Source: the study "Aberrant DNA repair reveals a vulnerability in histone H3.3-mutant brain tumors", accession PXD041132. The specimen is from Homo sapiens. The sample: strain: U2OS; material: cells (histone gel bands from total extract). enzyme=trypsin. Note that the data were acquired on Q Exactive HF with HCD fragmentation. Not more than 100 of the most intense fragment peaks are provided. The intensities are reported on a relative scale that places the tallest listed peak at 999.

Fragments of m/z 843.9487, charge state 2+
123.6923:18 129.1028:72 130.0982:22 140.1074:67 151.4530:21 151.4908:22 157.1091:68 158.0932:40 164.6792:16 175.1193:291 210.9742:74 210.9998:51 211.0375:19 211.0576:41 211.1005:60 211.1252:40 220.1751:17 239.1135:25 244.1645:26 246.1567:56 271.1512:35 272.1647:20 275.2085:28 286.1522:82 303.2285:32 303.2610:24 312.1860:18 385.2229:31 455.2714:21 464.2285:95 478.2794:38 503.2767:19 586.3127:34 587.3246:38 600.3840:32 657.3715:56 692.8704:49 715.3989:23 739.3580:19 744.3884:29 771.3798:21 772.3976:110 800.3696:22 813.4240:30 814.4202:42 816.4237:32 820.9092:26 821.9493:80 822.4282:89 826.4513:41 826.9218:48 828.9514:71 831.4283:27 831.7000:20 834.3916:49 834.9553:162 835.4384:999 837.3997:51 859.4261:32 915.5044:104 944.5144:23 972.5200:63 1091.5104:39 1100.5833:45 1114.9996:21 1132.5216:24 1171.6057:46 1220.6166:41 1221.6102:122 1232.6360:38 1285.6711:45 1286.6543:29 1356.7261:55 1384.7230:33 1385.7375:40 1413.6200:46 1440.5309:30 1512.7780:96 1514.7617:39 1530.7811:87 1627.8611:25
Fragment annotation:
y1-H2O 157.1091
y1-NH3 158.0932
y1 175.1193
b2 271.1512
y2-NH3 286.1522
y3-NH3 385.2229
b3 455.2714
b10++ 586.3127
y5 587.3246
b12++ 692.8704
y6 715.3989
b6 772.3976
prec-H2O++ 834.9553
prec-NH3++ 835.4384
b7 859.4261
y8 915.5044
a8 944.5144
b8 972.5200
b9 1100.5833
b10 1171.6057
y11 1232.6360
b11 1285.6711
a12 1356.7261
b12 1384.7230
b12 M+1 1385.7375
b13 1512.7780
y13 1530.7811
Putative peptide: RNK[+56.0262]STESLQANVQR
Estimated probability: 90%
Modifications: propionylation on K3; Chemical formula: C68H119N25O25; Precursor error: +1.2 ppm; Share of listed intensity explained: 56%; Backbone bonds with an ion: 11 of 13; From protein: Large ribosomal subunit protein eL13 (RPL13, P26373); Residues whose order the peaks leave open: S4-E6